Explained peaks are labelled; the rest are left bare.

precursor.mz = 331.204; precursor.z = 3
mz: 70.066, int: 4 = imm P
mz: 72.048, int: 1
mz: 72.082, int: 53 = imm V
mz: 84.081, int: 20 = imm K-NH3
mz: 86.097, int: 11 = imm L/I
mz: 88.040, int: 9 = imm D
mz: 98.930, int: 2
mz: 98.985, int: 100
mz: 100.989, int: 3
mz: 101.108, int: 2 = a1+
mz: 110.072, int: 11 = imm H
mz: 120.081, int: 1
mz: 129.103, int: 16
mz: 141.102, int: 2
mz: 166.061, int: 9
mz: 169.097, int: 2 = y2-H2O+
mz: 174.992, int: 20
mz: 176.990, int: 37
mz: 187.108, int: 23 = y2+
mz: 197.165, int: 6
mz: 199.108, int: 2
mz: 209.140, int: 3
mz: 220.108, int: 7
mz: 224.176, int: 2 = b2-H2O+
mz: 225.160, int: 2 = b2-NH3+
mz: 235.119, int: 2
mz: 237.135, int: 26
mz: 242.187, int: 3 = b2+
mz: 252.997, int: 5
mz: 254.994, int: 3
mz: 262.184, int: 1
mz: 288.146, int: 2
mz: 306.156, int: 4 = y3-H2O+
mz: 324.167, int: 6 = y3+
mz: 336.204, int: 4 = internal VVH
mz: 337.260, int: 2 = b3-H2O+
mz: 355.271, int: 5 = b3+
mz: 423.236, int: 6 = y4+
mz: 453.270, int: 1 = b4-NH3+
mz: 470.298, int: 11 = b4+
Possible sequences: {"KLLDVVHPA": 0.99}
Chemical formula: C46H78N12O12
Intensity explained: 42%
Protein: T-complex protein 1 subunit eta (CCT7, Q99832)
Location: 67-75
Organism: Homo sapiens
Precursor neutral mass: 990.590 Da
Residues the ladder does not order: K1-L2, P8-A9

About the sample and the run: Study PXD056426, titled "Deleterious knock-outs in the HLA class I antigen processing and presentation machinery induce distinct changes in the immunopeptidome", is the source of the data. The sample analysed here came from Homo sapiens. Conditions of this sample: strain: HAP1; material: cultured cells; extract: HLA class I immunopeptides (W6/32 immunoprecipitation). The experiment did not involve protease digestion of the sample. These are HCD spectra acquired on Q Exactive HF.